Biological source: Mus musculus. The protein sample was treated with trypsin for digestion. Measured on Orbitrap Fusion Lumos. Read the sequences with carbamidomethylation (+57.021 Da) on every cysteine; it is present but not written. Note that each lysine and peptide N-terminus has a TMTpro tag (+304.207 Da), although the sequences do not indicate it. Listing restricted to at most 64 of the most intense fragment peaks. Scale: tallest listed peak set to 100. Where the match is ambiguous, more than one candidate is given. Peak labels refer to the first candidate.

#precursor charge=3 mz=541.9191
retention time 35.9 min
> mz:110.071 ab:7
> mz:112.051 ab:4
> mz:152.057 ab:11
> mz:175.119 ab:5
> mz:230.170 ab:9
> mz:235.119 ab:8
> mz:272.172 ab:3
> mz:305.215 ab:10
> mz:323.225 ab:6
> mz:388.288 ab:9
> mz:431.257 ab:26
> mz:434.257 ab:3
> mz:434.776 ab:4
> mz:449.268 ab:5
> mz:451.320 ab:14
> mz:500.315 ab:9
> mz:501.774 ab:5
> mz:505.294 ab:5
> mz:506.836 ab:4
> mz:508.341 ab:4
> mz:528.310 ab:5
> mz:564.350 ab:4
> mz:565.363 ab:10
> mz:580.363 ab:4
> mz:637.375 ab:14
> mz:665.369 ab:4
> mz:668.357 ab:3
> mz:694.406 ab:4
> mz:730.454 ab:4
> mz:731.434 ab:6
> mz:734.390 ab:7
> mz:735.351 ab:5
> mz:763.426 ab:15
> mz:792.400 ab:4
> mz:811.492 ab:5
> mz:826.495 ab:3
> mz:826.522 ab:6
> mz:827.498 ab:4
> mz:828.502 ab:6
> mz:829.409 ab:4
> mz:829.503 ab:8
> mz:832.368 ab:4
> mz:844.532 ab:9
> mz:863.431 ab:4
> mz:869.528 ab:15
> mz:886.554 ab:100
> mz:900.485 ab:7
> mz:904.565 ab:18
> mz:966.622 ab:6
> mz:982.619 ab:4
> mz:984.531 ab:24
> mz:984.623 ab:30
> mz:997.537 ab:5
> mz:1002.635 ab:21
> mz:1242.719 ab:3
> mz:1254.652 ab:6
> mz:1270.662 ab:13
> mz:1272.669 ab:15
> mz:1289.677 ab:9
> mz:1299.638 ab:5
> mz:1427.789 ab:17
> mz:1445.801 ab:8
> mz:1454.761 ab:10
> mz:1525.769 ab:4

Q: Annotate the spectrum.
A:
451.320: y1
508.341: y2
565.363: y3
694.406: y4
763.426: y5-H3PO4
900.485: y6-H3PO4
997.537: y7-H3PO4
431.257: b2-H3PO4
528.310: b3-H3PO4
665.369: b4-H3PO4
832.368: b5-H3PO4
110.071: Imm-H
305.215: intact tag

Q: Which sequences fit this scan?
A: GS(ph)PHS(ph)EGGK
Match confidence: 0.99
Next best: none in contention

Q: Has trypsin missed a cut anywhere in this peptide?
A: There are none.